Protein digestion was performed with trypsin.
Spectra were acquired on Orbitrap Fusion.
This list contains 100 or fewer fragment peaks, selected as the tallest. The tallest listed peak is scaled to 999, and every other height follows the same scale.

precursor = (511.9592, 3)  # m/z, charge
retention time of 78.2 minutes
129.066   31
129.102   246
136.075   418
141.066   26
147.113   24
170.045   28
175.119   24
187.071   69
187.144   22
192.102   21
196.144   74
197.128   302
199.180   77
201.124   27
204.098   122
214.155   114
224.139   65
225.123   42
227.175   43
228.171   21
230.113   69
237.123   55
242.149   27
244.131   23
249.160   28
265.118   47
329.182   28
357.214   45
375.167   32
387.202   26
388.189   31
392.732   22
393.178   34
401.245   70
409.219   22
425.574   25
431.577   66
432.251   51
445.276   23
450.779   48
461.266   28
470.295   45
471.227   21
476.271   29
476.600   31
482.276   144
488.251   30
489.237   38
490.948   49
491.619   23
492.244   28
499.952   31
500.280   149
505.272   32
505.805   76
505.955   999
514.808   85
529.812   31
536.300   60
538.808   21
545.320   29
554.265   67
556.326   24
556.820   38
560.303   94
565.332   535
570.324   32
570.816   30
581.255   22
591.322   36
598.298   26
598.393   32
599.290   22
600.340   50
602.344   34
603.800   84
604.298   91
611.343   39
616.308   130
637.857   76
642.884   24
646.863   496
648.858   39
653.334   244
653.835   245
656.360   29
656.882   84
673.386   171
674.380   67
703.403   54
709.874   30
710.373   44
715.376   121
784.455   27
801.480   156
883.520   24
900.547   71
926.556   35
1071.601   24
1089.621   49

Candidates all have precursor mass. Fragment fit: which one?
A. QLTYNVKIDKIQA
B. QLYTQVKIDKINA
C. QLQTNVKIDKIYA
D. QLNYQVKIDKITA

B, i.e. QLYTQVKIDKINA. Totals of matched b and y ions: 5 for A, 13 for B, 3 for C and 3 for D.

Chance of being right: 0.99
Marked peaks: 204.098 (y2), 445.276 (y4), 560.303 (y5), 673.386 (y6), 801.480 (y7), 401.245 (y7 2+), 900.547 (y8), 450.779 (y8 2+), 514.808 (y9 2+), 565.332 (y10 2+), 646.863 (y11 2+), 431.577 (y11 3+), 703.403 (y12 2+), 242.149 (b2), 187.071 (y2-NH3), 656.360 (y6-NH3), 784.455 (y7-NH3), 392.732 (y7-NH3 2+), 883.520 (y8-NH3), 505.805 (y9-H2O 2+), 556.326 (y10-H2O 2+), 556.820 (y10-NH3 2+), 637.857 (y11-H2O 2+), 224.139 (b2-H2O), 225.123 (b2-NH3), 387.202 (b3-H2O), 388.189 (b3-NH3), 488.251 (b4-H2O), 489.237 (b4-NH3), 616.308 (b5-H2O), 715.376 (b6-H2O), 536.300 (b9-H2O 2+), 600.340 (b10-H2O 2+), 656.882 (b11-H2O 2+), 214.155 (a2), 505.955 (precursor-H2O 3+), 228.171 (internal VK), 230.113 (internal TQ), 237.123 (internal YT-CO), 244.131 (internal DK), 265.118 (internal YT), 329.182 (internal TQV), 357.214 (internal KID), 375.167 (internal YTQ-H2O), 393.178 (internal YTQ), 470.295 (internal IDKI), 492.244 (internal YTQV), 136.075 (immonium Y)